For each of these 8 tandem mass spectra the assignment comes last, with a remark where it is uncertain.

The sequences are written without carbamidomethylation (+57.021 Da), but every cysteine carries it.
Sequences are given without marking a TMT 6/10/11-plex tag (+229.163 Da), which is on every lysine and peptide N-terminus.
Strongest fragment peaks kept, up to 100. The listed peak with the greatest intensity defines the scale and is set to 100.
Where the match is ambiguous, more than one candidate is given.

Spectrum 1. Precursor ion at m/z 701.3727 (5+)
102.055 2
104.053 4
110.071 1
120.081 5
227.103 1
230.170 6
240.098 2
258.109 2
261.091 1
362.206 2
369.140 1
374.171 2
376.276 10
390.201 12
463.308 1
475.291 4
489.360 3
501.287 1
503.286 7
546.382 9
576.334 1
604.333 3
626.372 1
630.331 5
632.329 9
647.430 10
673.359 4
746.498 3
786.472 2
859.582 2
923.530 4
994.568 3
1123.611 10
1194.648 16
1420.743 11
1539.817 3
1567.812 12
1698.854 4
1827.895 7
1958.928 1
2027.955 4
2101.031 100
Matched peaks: 102.055 imm E, 104.053 imm M, 110.071 imm H, 120.081 imm F, 227.103 PE internal, 230.170 whole tag, 240.098 EQ-H2O internal, 258.109 EQ internal, 261.091 ME internal, 374.171 PEF internal, 376.276 y1, 489.360 y2, 546.382 y3, 576.334 b3, 647.430 y4, 746.498 y5, 786.472 b5, 859.582 y6, 923.530 b6, 994.568 b7, 1123.611 b8, 1194.648 b9, 1420.743 b11, 1539.817 a12, 1567.812 b12, 1698.854 b13, 1827.895 b14, 1958.928 b15, 2027.955 b16-H2O
Likeliest peptide: QFAPIHAEAPEFMEMSVEQEILVTGIK
Estimated confidence: confident
Error: -0.6 ppm
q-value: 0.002
Organism: Homo sapiens

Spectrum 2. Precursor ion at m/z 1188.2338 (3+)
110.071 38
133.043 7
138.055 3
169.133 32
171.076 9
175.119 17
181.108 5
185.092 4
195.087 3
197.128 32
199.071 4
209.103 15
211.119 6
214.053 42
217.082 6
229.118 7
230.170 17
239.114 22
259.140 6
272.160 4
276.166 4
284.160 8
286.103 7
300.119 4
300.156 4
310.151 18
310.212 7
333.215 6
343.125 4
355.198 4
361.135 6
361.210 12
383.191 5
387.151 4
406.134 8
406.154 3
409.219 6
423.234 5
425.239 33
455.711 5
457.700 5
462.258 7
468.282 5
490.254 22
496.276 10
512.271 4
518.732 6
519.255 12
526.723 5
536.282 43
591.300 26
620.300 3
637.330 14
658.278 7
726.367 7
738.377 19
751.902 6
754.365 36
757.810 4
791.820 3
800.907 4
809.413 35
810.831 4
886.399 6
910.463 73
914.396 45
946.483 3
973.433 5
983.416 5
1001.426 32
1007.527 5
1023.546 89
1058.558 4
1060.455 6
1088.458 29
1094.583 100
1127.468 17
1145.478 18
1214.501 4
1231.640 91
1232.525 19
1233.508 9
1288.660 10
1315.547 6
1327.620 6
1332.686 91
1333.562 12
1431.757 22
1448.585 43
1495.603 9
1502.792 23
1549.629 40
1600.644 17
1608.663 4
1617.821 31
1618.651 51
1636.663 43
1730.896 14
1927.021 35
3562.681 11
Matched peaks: 110.071 imm H, 133.043 imm C(cam), 169.133 PV-CO internal, 175.119 y1, 181.108 HA-CO internal, 185.092 SP internal, 197.128 PV internal, 199.071 TD-H2O internal, 209.103 HA internal, 211.119 TH-CO internal, 217.082 TD internal, 229.118 ID internal, 230.170 whole tag, 239.114 TH internal, 259.140 y2-NH3, 272.160 AVT internal, 276.166 y2, 284.160 SPV internal, 300.156 IDA internal, 310.151 THA internal, 310.212 PVI internal, 333.215 a1, 361.135 GSTD internal, 361.210 b1, 409.219 AVTH internal, 423.234 THAL internal, 425.239 PVID internal, 462.258 a2, 490.254 b2, 496.276 PVIDA internal, 512.271 y9++, 519.255 y4-NH3, 536.282 y4, 591.300 b3, 620.300 y5-NH3, 637.330 y5, 726.367 a4, 738.377 y6, 751.902 y14++, 754.365 b4, 800.907 y15-NH3++, 809.413 y7, 886.399 a5, 910.463 y8, 914.396 b5, 973.433 a6, 983.416 b6-H2O, 1001.426 b6, 1007.527 y19++, 1023.546 y9, 1088.458 b7, 1094.583 y10, 1127.468 b8-H2O, 1145.478 b8, 1214.501 b9-H2O, 1231.640 y11, 1315.547 b10-H2O, 1332.686 y12, 1333.562 b10, 1431.757 y13, 1448.585 b11, 1502.792 y14, 1549.629 b12, 1608.663 a13, 1617.821 y15, 1618.651 b13-H2O, 1636.663 b13, 1730.896 y16, 1927.021 y18, 3562.681 prec
Likeliest peptide: METYCSSGSTDTSPVIDAVTHALTATTPYTR
Estimated confidence: confident
Error: -0.3 ppm
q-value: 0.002
Organism: Homo sapiens

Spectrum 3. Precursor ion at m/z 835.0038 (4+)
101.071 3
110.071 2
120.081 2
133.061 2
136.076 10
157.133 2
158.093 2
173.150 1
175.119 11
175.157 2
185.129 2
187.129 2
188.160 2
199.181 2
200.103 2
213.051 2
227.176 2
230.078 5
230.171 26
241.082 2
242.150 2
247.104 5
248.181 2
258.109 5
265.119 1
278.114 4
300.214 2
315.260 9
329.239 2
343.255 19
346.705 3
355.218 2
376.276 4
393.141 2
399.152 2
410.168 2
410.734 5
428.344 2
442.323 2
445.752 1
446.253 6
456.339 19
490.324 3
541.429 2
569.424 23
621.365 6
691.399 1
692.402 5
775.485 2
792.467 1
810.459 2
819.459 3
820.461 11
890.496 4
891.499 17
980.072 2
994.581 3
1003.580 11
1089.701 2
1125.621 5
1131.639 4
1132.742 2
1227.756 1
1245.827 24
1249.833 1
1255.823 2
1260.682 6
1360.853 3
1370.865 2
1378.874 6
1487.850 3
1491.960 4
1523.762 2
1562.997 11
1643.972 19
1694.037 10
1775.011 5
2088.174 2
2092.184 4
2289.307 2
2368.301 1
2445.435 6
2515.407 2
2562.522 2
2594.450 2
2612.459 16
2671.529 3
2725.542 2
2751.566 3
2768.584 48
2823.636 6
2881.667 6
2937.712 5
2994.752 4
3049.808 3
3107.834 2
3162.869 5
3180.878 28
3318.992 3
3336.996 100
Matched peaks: 120.081 imm F, 157.133 LA-CO internal, 158.093 y1-NH3, 175.119 y1, 185.129 LA internal, 199.181 IL-CO internal, 227.176 IL internal, 230.171 whole tag, 315.260 a1, 343.255 b1, 399.152 PGED internal, 428.344 a2, 456.339 b2, 541.429 a3, 569.424 b3, 775.485 y6, 810.459 PPEKE internal, 980.072 y15++, 1132.742 y7, 1245.827 y8, 1249.833 b7, 1360.853 y9, 1378.874 b8, 1491.960 b9, 1562.997 b10, 1643.972 y12, 1694.037 b11, 1775.011 y13, 2088.174 y16, 2092.184 b15, 2445.435 y17, 2562.522 b17, 2671.529 y19, 2751.566 y20-NH3, 2768.584 y20, 2823.636 b19, 2881.667 y21, 2994.752 y22, 3049.808 b21, 3162.869 b22, 3336.996 prec
Likeliest peptide: IILPPEKELAMPGEDLKFNLILR
Estimated confidence: confident
Error: -0.1 ppm
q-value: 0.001
Organism: Homo sapiens

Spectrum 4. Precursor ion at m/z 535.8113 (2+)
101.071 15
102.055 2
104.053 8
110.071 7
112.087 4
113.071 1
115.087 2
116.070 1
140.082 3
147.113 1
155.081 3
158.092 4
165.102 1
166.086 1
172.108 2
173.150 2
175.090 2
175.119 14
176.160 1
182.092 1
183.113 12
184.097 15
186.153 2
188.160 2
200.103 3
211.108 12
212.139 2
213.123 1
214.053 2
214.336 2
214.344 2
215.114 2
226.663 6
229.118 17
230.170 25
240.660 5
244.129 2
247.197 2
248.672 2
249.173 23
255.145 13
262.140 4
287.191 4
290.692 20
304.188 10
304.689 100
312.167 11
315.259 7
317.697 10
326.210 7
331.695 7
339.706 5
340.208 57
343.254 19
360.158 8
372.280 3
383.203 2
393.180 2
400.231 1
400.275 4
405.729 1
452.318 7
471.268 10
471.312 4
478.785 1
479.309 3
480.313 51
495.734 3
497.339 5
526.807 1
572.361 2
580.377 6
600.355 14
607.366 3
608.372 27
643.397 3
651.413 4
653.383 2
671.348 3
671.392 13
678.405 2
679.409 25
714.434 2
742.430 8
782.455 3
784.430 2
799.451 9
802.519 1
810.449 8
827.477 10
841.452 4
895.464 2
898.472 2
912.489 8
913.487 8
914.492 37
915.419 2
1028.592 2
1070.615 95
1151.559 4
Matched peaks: 102.055 imm E, 112.087 imm R-NH3, 158.092 y1-NH3, 175.119 y1, 230.170 whole tag, 255.145 y2-NH3, 287.191 b1, 312.167 y3-NH3, 372.280 a2, 383.203 y4-NH3, 400.231 y4, 400.275 b2, 471.268 y5, 471.312 b3, 526.807 prec-H2O++, 572.361 a4, 600.355 b4, 643.397 a5, 653.383 b5-H2O, 671.348 y7, 671.392 b5, 714.434 a6, 742.430 b6, 784.430 y8, 799.451 b7, 1070.615 prec
Likeliest peptide: GLAEAAGPR
Estimated confidence: probable
Error: -0.2 ppm
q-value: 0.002
Organism: Homo sapiens

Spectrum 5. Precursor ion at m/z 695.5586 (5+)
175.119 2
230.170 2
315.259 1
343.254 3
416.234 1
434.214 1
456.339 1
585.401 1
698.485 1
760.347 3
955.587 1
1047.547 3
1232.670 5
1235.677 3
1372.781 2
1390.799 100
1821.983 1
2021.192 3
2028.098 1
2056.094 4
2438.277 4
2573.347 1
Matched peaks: 175.119 y1, 230.170 whole tag, 416.234 b2, 760.347 y6, 1821.983 b14, 2028.098 a16, 2056.094 b16, 2438.277 b20
Likeliest peptide: ADFREPNAEVPRPIPHIGPDYIPTEEER
Estimated confidence: possible

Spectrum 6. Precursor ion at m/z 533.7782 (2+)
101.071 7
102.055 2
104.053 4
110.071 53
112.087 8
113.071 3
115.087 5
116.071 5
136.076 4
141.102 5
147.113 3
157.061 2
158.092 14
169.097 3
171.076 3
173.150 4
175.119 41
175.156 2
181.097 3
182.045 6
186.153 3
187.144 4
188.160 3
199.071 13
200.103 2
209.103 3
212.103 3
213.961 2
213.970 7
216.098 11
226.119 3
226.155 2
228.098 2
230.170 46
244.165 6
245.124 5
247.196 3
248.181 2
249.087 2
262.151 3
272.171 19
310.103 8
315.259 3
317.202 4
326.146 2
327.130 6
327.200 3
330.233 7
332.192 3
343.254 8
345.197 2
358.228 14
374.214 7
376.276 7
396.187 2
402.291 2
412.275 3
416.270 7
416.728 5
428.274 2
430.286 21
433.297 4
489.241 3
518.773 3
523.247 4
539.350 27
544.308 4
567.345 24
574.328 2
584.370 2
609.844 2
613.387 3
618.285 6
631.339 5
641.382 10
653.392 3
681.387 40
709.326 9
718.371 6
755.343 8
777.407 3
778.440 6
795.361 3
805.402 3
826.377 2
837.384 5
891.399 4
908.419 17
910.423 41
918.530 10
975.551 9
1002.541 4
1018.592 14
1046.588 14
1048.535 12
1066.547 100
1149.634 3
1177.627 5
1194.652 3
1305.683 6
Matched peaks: 101.071 imm Q, 112.087 imm R-NH3, 158.092 y1-NH3, 175.119 y1, 230.170 whole tag, 245.124 y2-NH3, 262.151 y2, 330.233 a1, 358.228 b1, 523.247 y5, 544.308 b2, 631.339 b3, 709.326 y6, 718.371 b4, 777.407 a5, 805.402 b5, 1066.547 prec
Likeliest peptide: QWSSSSR
Estimated confidence: probable
Error: +1.2 ppm
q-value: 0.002
Organism: Homo sapiens

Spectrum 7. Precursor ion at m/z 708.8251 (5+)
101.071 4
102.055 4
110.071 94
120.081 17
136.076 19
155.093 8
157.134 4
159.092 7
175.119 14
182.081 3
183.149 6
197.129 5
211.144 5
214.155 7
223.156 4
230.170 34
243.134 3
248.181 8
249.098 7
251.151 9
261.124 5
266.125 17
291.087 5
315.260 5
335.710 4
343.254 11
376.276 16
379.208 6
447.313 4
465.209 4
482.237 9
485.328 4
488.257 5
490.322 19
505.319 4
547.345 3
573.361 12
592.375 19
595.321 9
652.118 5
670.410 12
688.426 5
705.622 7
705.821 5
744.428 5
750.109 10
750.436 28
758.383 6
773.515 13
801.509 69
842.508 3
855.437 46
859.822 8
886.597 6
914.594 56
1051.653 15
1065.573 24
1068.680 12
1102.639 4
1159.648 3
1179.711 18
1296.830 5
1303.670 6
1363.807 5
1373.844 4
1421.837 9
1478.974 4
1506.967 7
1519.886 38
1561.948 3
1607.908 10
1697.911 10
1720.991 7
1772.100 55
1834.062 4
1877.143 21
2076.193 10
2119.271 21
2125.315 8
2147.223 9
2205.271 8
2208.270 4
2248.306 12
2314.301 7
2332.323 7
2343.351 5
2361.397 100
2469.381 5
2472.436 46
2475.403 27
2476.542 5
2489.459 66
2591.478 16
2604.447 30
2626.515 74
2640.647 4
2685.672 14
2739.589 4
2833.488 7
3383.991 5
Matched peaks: 101.071 imm Q, 102.055 imm E, 110.071 imm H, 120.081 imm F, 136.076 imm Y, 175.119 y1, 183.149 PL-CO internal, 211.144 PL internal, 223.156 LH-CO internal, 230.170 whole tag, 243.134 IE internal, 251.151 LH internal, 261.124 PY internal, 266.125 HQ internal, 315.260 a1, 343.254 b1, 379.208 LHQ internal, 465.209 y4-NH3, 482.237 y4, 490.322 b2, 573.361 b3-H2O, 595.321 y5, 670.410 b4-H2O, 688.426 b4, 750.109 y15+++, 758.383 y6, 773.515 a5, 801.509 b5, 855.437 y7, 886.597 a6, 914.594 b6, 1051.653 b7, 1065.573 y9, 1179.711 b8, 1421.837 b10, 1519.886 y11, 1877.143 y12, 2119.271 y14, 2248.306 y15, 2361.397 y16, 2472.436 y17-NH3, 2489.459 y17, 2626.515 y18, 2685.672 b17, 2739.589 y19
Likeliest peptide: IFTPLLHQIELEKPKPIPYIYGSR
Estimated confidence: confident
Error: +0.1 ppm
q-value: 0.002
Organism: Homo sapiens

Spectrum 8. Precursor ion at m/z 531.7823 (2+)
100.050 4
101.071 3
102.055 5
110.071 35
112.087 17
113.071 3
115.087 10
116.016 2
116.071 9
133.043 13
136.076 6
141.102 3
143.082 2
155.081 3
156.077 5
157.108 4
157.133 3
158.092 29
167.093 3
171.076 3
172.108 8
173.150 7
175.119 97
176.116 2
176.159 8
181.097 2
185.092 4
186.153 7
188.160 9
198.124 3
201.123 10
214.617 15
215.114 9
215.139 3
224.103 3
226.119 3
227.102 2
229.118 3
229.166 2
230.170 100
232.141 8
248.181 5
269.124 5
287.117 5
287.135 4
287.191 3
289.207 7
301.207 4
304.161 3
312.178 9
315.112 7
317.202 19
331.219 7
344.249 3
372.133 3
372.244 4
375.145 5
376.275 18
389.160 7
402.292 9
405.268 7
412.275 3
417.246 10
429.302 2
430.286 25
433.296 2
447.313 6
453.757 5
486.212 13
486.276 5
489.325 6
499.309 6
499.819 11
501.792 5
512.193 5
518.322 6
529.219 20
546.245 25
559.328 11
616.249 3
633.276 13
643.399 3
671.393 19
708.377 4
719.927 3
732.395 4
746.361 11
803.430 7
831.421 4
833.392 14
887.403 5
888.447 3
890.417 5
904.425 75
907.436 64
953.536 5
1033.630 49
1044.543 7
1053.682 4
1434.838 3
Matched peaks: 112.087 imm R-NH3, 133.043 imm C(cam), 157.108 y1-H2O, 158.092 y1-NH3, 175.119 y1, 215.114 y2-NH3, 230.170 whole tag, 232.141 y2, 289.207 a1, 315.112 PGC internal, 317.202 b1, 372.133 PGCG internal, 375.145 y3-NH3, 402.292 a2, 412.275 b2-H2O, 430.286 b2, 489.325 a3, 499.309 b3-H2O, 529.219 y5-NH3, 546.245 y5, 616.249 y6-NH3, 633.276 y6, 643.399 a5, 671.393 b5, 746.361 y7, 803.430 a6, 831.421 b6, 888.447 b7
Likeliest peptide: SLSPGCGR
Estimated confidence: confident
Error: +0.9 ppm
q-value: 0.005
Organism: Homo sapiens

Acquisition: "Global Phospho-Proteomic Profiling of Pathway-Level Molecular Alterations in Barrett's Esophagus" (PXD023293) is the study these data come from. Origin (species): Homo sapiens. The protease used was trypsin. Instrument for these spectra: Q Exactive HF-X. Processing: isotope clusters collapsed and converted to charge 1; other peaks left as measured.